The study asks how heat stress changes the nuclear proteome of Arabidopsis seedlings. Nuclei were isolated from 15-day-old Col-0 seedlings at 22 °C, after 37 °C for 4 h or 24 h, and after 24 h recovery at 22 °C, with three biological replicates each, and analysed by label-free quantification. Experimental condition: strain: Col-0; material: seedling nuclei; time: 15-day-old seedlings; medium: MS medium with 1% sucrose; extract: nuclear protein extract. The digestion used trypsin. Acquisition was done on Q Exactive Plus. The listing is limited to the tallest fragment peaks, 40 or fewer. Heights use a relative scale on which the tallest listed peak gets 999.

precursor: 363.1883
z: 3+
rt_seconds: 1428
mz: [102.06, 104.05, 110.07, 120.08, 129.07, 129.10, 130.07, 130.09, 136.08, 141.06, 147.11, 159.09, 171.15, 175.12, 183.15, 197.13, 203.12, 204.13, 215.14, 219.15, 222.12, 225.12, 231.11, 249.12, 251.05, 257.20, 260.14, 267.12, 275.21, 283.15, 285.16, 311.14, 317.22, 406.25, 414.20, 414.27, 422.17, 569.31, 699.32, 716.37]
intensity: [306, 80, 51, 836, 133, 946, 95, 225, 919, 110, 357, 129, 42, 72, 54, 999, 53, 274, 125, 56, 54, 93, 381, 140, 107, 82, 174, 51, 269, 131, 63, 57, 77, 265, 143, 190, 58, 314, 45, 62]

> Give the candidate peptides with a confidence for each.
ELEFYMKK
Assignment confidence: near certain
Close rivals: none

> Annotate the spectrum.
102.06: a1, 104.05: Imm-M, 120.08: Imm-F, 129.10: y1-H2O, 130.09: y1-NH3, 136.08: Imm-Y, 147.11: y1, 215.14: a2, 225.12: b2-H2O, 257.20: y2-H2O, 260.14: internal-MK, 275.21: y2, 285.16: y4^2, 406.25: y3, 414.20: y6-H2O^2, 569.31: y4, 716.37: y5

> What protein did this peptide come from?
Small ribosomal subunit protein eS8z (RPS8A, Q93VG5), residues 205 to 212 (other genes whose proteins hold it: 2).

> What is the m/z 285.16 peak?
The peak at m/z 285.16 is assigned to y4^2, which represents the last 4 residues (YMKK), charge 2+.

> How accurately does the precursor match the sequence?
With a calculated m/z of 363.1879, the error comes to +1.0 ppm.

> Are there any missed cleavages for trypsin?
Yes: after K7 (1 in all).